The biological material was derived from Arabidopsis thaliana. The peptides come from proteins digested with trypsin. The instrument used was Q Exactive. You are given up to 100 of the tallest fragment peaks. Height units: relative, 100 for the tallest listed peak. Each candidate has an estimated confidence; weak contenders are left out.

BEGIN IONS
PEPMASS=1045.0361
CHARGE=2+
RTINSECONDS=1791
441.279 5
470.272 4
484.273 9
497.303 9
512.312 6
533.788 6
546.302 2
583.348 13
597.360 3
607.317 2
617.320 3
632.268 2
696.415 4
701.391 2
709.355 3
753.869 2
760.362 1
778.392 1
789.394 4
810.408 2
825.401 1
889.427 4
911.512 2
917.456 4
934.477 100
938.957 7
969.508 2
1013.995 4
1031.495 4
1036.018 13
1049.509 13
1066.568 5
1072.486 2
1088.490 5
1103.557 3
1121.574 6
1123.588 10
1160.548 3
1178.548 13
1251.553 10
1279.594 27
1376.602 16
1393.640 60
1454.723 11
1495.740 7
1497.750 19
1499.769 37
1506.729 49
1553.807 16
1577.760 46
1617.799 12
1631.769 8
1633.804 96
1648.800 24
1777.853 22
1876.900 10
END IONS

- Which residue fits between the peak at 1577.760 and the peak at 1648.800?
  The two peaks differ by 71.040; this matches alanine (A), residue mass 71.037.

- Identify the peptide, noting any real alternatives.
  VIVEAALNTEDPQYQDKR
Chance of being right: 99%

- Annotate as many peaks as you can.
  441.279 (b4); 512.312 (b5); 546.302 (y4); 583.348 (b6); 632.268 (internal PQYQD); 709.355 (y5); 753.869 (y12++); 760.362 (internal PQYQDK); 789.394 (y13++); 889.427 (y15++); 911.512 (b9); 917.456 (y7-NH3); 934.477 (y7); 938.957 (y16++); 1031.495 (y8-H2O); 1036.018 (precursor-H2O++); 1049.509 (y8); 1160.548 (y9-H2O); 1178.548 (y9); 1279.594 (y10); 1376.602 (y11-NH3); 1393.640 (y11); 1506.729 (y12); 1577.760 (y13); 1631.769 (y14-NH3); 1648.800 (y14); 1777.853 (y15); 1876.900 (y16)

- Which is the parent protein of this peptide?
  COP9 signalosome complex subunit 3 (AT9943_LOCUS19111, A0A7G2FEI6), residues 760 to 777; number of other genes with the same peptide: 4.